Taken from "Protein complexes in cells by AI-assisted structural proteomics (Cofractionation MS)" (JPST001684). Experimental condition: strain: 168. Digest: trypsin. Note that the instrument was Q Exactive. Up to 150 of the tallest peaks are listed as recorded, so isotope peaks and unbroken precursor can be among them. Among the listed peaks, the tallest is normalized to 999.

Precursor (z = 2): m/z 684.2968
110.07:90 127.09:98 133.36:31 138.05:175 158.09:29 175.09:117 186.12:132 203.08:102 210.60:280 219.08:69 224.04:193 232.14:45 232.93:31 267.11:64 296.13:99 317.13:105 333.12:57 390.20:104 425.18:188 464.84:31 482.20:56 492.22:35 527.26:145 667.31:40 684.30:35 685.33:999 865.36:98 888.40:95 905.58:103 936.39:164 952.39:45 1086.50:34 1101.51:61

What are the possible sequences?
* AM(+15.99)NVAMNQMEGR (confidence 0.95)
* AMNVAM(+15.99)NQMEGR (confidence 0.05)
The fragments leave the site open.

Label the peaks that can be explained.
y1-NH3 158.09; b2 219.08; y2 232.14; b3 333.12; y4 492.22; y7 865.36